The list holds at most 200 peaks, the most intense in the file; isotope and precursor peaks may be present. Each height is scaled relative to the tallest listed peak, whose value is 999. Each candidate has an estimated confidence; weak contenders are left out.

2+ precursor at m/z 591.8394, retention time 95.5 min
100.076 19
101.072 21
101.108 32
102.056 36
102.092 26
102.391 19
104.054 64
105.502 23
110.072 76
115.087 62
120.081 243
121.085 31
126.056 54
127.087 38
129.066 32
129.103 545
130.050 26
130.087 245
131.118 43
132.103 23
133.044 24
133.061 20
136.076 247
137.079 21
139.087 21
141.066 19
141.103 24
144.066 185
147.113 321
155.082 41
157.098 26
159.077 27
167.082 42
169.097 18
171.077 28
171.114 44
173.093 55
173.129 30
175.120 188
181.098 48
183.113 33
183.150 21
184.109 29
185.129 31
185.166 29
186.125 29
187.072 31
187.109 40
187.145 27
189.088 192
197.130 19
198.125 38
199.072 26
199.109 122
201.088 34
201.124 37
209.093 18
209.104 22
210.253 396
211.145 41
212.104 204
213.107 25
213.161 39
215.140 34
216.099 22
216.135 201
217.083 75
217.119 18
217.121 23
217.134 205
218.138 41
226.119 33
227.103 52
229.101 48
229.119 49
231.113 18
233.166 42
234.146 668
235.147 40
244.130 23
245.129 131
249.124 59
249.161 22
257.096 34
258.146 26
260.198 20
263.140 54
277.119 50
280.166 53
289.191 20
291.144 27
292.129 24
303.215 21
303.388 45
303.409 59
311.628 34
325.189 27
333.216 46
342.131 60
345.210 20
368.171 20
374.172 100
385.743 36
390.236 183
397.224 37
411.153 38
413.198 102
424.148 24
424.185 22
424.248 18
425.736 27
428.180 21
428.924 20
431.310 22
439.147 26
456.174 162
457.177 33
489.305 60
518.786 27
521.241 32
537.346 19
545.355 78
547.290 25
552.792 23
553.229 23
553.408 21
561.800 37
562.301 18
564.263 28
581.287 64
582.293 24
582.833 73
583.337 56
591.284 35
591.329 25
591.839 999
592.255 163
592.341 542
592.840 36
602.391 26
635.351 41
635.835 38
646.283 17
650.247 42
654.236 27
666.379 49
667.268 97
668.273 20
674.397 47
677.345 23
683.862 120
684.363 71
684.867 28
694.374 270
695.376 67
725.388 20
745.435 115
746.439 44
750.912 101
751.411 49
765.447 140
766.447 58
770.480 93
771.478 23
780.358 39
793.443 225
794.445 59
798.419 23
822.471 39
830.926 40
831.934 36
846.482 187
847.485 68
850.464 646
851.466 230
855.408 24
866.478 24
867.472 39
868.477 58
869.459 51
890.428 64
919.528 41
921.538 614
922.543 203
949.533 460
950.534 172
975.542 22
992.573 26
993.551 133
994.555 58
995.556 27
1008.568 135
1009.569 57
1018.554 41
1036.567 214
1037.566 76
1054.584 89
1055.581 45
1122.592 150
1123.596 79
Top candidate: C[Pyro-carbamidomethyl]IRPALVGVSK - 75%
Peaks accounted for: 147.11 [y1] | 234.15 [y2] | 333.22 [y3] | 390.24 [y4] | 489.31 [y5] | 602.39 [y6] | 770.48 [y8] | 385.74 [y8 2+] | 257.10 [b2] | 413.20 [b3] | 581.29 [b5] | 291.14 [b5 2+] | 694.37 [b6] | 793.44 [b7] | 397.22 [b7 2+] | 850.46 [b8] | 425.74 [b8 2+] | 949.53 [b9] | 1036.57 [b10] | 518.79 [b10 2+] | 129.10 [y1-H2O] | 130.09 [y1-NH3] | 216.14 [y2-H2O] | 217.12 [y2-NH3] | 564.26 [b5-NH3] | 677.35 [b6-NH3] | 1018.55 [b10-H2O] | 229.10 [a2] | 666.38 [a6] | 765.45 [a7] | 822.47 [a8] | 921.54 [a9] | 1008.57 [a10] | 582.83 [precursor-H2O 2+] | 591.84 [precursor 2+] | 226.12 [internal-GVS-H2O] | 244.13 [internal-GVS] | 101.11 [imm. K] | 235.15 [y2 13C] | 582.29 [b5 13C] | 583.34 [precursor-H2O 2+ 13C] | 592.34 [precursor 2+ 13C] | 592.84 [precursor 2+ 13C2] | 695.38 [b6 13C] | 766.45 [a7 13C] | 771.48 [y8 13C] | 794.45 [b7 13C] | 851.47 [b8 13C] | 922.54 [a9 13C] | 950.53 [b9 13C] | 1009.57 [a10 13C] | 1037.57 [b10 13C]

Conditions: The sample derives from Drosophila melanogaster. Proteolysis was carried out with trypsin. Peptide fragmentation: HCD.